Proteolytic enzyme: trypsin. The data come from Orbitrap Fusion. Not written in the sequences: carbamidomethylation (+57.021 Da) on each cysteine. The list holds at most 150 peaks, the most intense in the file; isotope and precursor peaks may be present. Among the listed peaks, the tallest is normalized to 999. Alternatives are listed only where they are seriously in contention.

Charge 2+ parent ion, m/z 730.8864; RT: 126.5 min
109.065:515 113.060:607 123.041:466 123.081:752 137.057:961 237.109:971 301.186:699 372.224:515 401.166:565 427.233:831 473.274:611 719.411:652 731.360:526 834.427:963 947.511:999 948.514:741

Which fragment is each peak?
301.186	y3
372.224	y4
401.166	b4
473.274	y5
719.411	y7
834.427	y8
947.511	y9
948.514	y9 isotope

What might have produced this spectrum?
IGDDLLDFVTAGPK - almost certain

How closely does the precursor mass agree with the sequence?
Using the theoretical m/z of 730.8852, one obtains an error of +1.6 ppm.

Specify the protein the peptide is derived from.
NAD(P)-binding domain-containing protein (CHLRE_02g095133v5, A0A2K3E1Q4), residues 40 to 53.